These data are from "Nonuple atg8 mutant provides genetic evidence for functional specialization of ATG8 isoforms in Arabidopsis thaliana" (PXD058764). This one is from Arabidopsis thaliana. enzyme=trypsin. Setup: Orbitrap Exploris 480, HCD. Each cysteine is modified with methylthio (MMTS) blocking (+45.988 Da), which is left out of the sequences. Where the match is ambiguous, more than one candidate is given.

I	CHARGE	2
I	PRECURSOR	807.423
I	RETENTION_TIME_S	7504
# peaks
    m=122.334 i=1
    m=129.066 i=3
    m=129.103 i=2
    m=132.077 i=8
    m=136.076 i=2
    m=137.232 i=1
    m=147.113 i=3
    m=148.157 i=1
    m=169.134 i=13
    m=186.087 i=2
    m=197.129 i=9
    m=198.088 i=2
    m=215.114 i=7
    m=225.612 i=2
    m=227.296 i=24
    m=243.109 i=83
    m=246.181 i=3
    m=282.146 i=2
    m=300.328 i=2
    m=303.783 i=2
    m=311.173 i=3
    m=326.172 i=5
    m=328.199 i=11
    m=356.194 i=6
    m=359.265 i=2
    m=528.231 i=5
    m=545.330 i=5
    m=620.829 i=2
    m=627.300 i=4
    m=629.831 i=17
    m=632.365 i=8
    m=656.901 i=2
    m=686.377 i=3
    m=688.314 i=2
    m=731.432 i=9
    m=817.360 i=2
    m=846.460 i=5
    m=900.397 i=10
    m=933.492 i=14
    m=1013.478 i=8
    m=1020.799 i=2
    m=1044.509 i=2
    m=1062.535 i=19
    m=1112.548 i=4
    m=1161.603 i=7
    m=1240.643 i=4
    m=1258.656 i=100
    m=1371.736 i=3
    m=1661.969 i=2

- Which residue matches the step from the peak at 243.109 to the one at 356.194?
  Gap of 113.085 observed, consistent with residue mass 113.084 for leucine or isoleucine (L/I).

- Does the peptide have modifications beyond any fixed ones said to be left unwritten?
  Modifications to report: none.

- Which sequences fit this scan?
  GGQIPVESDVSGEIVK (prob. 0.99)

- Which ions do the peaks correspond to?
  1258.656 [y12] | 243.109 [b3] | 1062.535 [y10] | 629.831 [y12^2] | 933.492 [y9] | 169.134 [internal PV-28] | 328.199 [a4] | 197.129 [internal PV] | 731.432 [y7] | 632.365 [y6] | 215.114 [a3] | 1161.603 [y11] | 356.194 [b4] | 545.330 [y5] | 528.231 [internal PVESD] | 846.460 [y8] | 326.172 [internal PVE] | 1240.643 [y12-18] | 627.300 [internal PVESDV] | 1371.736 [y13] | 147.113 [y1] | 246.181 [y2] | 686.377 [y13^2] | 359.265 [y3] | 620.829 [y12-18^2] | 186.087 [internal GQ] | 129.103 [y1-18]

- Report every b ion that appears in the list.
  b3 and b4.

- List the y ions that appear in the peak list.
  y1, y2, y3, y5, y6, y7, y8, y9, y10, y11, y12 and y13.

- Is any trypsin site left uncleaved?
  None present.

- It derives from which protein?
  Is a member of the PF|00364 Biotin-requiring enzymes family (BLP1, Q8VZ68), residues 230 to 245; the same sequence is also encoded elsewhere (other genes: 1).